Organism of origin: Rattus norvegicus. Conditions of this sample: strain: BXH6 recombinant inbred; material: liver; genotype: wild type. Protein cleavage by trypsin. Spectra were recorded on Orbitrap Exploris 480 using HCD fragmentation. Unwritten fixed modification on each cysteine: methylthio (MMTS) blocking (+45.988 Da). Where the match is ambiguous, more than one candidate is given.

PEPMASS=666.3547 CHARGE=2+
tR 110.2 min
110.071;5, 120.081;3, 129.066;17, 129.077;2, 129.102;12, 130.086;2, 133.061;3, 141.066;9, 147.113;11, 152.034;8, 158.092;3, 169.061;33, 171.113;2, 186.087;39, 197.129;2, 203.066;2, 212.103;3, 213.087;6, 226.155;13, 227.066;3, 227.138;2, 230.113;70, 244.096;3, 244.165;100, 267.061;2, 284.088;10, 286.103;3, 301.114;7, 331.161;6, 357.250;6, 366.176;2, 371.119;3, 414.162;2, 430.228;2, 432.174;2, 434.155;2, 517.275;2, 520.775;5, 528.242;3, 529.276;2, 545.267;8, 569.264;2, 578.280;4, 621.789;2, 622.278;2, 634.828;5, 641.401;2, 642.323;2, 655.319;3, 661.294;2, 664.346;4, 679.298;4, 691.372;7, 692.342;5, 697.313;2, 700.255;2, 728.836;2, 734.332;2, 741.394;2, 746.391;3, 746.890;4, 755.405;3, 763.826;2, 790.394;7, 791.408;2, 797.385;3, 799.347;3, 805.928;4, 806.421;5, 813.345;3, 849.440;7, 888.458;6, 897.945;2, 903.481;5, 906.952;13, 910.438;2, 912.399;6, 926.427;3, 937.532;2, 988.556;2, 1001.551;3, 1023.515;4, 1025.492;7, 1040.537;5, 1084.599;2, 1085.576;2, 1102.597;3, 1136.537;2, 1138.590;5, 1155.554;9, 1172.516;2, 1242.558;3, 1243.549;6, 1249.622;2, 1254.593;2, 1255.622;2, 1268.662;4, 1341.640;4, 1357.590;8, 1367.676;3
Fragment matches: {"immonium H": 110.071, "b2": 129.066, "y1-H2O": 129.102, "y1-NH3": 130.086, "y1": 147.113, "b3-H2O": 212.103, "b3": 230.113, "b4": 331.161, "b5": 430.228, "y5": 529.276, "y9": 1001.551, "y10-NH3": 1085.576, "y10": 1102.597}
Candidate: GATTVIYPHASSK (prob. 55%); GQADGFGLDILPK with an M+1 precursor (prob. 5%)
Different peptides fit this precursor.
Measured neutral mass: 1330.695 Da